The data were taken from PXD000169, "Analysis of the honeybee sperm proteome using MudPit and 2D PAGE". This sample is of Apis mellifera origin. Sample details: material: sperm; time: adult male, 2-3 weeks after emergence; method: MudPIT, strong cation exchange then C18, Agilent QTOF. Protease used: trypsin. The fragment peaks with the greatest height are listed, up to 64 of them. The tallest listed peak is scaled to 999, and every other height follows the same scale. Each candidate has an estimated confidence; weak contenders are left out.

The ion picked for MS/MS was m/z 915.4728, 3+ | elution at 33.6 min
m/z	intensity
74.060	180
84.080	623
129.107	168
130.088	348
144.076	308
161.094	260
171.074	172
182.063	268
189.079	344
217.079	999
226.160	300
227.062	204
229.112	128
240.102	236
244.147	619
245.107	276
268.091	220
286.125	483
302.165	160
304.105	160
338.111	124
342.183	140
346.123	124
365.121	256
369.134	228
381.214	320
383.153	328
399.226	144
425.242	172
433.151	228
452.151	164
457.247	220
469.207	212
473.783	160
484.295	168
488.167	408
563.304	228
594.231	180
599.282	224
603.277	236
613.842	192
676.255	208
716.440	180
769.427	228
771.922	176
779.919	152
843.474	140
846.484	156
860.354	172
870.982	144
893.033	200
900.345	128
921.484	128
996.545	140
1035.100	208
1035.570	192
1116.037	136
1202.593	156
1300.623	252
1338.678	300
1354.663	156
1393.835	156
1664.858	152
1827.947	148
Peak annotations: 74.060 y1^2+ +K; 846.484 y7; 1035.100 y18^2+; 304.105 b3 +STN[Deamidated]; 433.151 b4 +E; 676.255 b6 +QD; 860.354 b8 +PS; 130.088 y1-NH3; 226.160 y2-H2O; 171.074 b2-H2O; 161.094 a2; 84.080 immonium K-NH3
Top hit: STN[Deamidated]EQDPSTLLEQNLNIFKDVIPK (about even, 45%); else STNEQDPSTLLEQN[Deamidated]LNIFKDVIPK (less likely, 10%); else STNEQDPSTLLEQNLN[Deamidated]IFKDVIPK (less likely, 5%); else STNEQDPSTLLEQ[Deamidated]NLNIFKDVIPK (less likely, 5%); else something unlisted (less likely, 35%)
Localization is not certain.